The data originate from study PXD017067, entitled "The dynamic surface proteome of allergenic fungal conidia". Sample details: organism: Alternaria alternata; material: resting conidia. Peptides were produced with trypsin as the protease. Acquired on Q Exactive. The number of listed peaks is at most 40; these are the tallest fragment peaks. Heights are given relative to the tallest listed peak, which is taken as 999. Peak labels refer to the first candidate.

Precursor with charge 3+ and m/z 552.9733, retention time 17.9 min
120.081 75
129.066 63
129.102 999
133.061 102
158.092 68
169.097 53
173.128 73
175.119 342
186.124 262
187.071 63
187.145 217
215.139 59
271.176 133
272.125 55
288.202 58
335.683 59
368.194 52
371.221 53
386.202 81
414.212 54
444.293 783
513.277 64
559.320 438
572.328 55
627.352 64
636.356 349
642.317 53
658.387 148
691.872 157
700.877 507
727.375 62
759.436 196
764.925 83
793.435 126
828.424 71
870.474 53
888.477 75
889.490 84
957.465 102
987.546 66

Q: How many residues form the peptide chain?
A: It has 15 residues.

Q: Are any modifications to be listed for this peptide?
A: No, there is none to report.

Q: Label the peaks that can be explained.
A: 444.29 (y4); 700.88 (y12(2+)); 559.32 (y5); 636.36 (y11(2+)); 175.12 (y1); 186.12 (internal-GK); 759.44 (y7); 691.87 (y12-18(2+)); 658.39 (y6); 271.18 (y2-17); 793.44 (y14(2+)); 764.93 (y13(2+)); 386.20 (b4); 888.48 (y8); 120.08 (b3-18(2+)); 158.09 (y1-17); 987.55 (y9); 627.35 (y11-18(2+)); 513.28 (internal-EQRV); 129.07 (b2); 335.68 (b6(2+)); 288.20 (y2); 572.33 (y10(2+)); 272.13 (internal-VDG); 414.21 (internal-EQR); 870.47 (y8-18); 368.19 (b4-18)

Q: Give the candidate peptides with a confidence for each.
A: AGKEQRVETVDGVLR
Confidence in the match: near certain
Other possibilities: none